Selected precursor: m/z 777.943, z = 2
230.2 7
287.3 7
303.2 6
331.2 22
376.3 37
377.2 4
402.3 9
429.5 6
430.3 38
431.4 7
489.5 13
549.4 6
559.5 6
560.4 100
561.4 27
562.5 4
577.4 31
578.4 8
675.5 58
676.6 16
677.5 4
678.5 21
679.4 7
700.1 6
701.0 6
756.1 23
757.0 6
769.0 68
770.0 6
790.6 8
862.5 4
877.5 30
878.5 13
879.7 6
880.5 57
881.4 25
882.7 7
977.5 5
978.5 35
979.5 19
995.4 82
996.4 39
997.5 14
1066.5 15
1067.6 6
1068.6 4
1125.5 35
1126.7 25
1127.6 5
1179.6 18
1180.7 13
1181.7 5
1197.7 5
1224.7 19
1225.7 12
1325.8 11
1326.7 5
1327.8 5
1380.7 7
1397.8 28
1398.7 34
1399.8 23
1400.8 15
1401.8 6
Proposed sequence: [TMT6plex]-TVFTSDDALK[TMT6plex]
Estimated probability: 0.99
Formula: C64[13C]8H117N13[15N]2O22; Calculated mass: 1553.8707 Da; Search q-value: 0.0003; Neutral mass: 1553.871 Da; Order taken from the database: S5-D6
Peaks accounted for:
* 376.3 = y1
* 489.5 = y2
* 560.4 = y3
* 675.5 = y4
* 877.5 = y6
* 978.5 = y7
* 1125.5 = y8
* 1224.7 = y9
* 331.2 = b1
* 430.3 = b2
* 577.4 = b3
* 678.5 = b4
* 880.5 = b6
* 995.4 = b7
* 1066.5 = b8
* 1179.6 = b9
* 862.5 = b6-H2O
* 977.5 = b7-H2O
* 303.2 = a1
* 402.3 = a2
* 549.4 = a3
* 769.0 = precursor-H2O(2+)
* 377.2 = y1 M+1
* 431.4 = b2 M+1
* 561.4 = y3 M+1
* 578.4 = b3 M+1
* 676.6 = y4 M+1
* 679.4 = b4 M+1
* 878.5 = y6 M+1
* 881.4 = b6 M+1
* 979.5 = y7 M+1
* 996.4 = b7 M+1
* 1067.6 = b8 M+1
* 1126.7 = y8 M+1
* 1180.7 = b9 M+1
* 1225.7 = y9 M+1

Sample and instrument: Source organism: Synechococcus elongatus PCC 7942 = FACHB-805. Conditions of this sample: strain: PCC 7942; time: dawn; extract: insoluble pellet fraction. The protein sample was treated with trypsin for digestion. Instrument used: Orbitrap Fusion Lumos. Fragmentation used: CID. Low-resolution MS/MS; allow 0.5 m/z on fragment masses.